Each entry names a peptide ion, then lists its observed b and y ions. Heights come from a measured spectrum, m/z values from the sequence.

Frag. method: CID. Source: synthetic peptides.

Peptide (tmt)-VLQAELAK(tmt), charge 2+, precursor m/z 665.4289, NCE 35
329.239 73 b1
376.276 70 y1
442.323 55 b2
447.313 52 y2
560.397 52 y3
570.381 52 b3
641.418 38 b4
689.440 38 y4
760.477 59 y5
770.461 52 b5
883.545 46 b6
888.535 48 y6
954.582 45 b7
1001.619 100 y7

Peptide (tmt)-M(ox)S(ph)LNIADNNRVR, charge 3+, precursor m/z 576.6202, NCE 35
329.691 6 y5(2+)
479.265 1 y8(2+)
536.286 1 y9(2+)
544.204 100 b2
592.828 6 y10(2+)
727.837 1 b10(2+)
777.371 2 b11(2+)
1070.479 1 b7

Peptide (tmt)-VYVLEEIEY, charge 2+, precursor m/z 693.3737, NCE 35
311.124 24 y2
424.208 8 y3
553.250 12 y4
591.370 12 b3
682.293 4 y5
704.454 20 b4
795.377 4 y6
833.497 32 b5
962.540 76 b6
1057.509 4 y8
1075.624 100 b7
1204.666 12 b8

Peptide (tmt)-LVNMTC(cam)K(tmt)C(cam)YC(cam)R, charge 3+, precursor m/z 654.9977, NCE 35
335.150 4 y2
343.254 28 b1
442.323 20 b2
498.213 8 y3
508.254 8 y5(2+)
556.366 40 b3
588.270 16 y6(2+)
638.794 16 y7(2+)
687.406 32 b4
704.314 12 y8(2+)
733.390 52 b8(2+)
761.335 48 y9(2+)
788.454 12 b5
810.869 100 y10(2+)
814.922 48 b9(2+)
894.937 96 b10(2+)
948.484 4 b6

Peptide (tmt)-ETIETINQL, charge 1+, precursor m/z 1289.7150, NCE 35
460.260 9 b2
573.345 17 b3
588.335 1 y5
702.387 47 b4
803.435 54 b5
916.519 67 b6
931.509 1 y8
1030.562 51 b7
1158.620 100 b8

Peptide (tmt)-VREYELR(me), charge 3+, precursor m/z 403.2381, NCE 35
189.135 36 y1
243.174 29 b2(2+)
297.666 5 y4(2+)
302.219 64 y2
307.695 28 b3(2+)
329.239 15 b1
362.187 2 y5(2+)
389.226 42 b4(2+)
431.261 40 y3
440.238 36 y6(2+)
453.748 100 b5(2+)
485.340 11 b2
510.290 46 b6(2+)
594.325 26 y4
723.367 13 y5
906.488 2 b5

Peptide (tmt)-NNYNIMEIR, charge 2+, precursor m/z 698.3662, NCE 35
288.203 60 y2
331.189 2 y5(2+)
344.213 7 b1
417.246 1 y3
458.256 7 b2
526.763 2 y8(2+)
548.286 4 y4
621.319 10 b3
661.370 3 y5
735.362 15 b4
775.413 8 y6
848.446 30 b5
938.476 7 y7
979.487 18 b6
1052.519 16 y8
1108.529 100 b7
1221.614 17 b8

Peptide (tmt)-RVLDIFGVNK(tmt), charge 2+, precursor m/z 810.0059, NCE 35
376.276 10 y1
386.271 4 b1
485.340 1 b2
490.319 8 y2
589.387 3 y3
598.424 4 b3
617.374 1 y9(2+)
622.372 2 b9(2+)
646.409 9 y4
713.451 100 b4
793.477 11 y5
826.535 3 b5
906.561 92 y6
973.603 4 b6
1021.588 6 y7
1030.625 3 b7
1129.693 5 b8
1134.672 3 y8
1233.740 7 y9
1243.736 5 b9

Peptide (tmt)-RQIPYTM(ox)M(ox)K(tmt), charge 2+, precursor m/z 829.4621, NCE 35
376.276 31 y1
386.271 25 b1
494.793 2 b6(2+)
514.330 24 b2
516.259 7 y6(2+)
523.311 7 y2
568.310 7 b7(2+)
572.801 3 y7(2+)
627.414 100 b3
636.830 11 y8(2+)
641.828 21 b8(2+)
670.347 25 y3
724.467 14 b4
771.394 76 y4
887.530 26 b5
988.578 14 b6
1031.510 76 y6
1135.613 10 b7
1144.594 14 y7
1272.653 28 y8
1282.649 10 b8

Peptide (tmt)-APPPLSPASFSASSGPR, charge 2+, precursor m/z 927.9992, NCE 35
301.207 5 b1
398.260 1 b2
661.326 1 y7
680.846 5 y14(2+)
729.373 20 y15(2+)
777.899 100 y16(2+)
792.482 2 b6
895.427 2 y9
1063.517 9 y11
1150.549 4 y12
1360.686 6 y14
1457.738 4 y15
1554.791 26 y16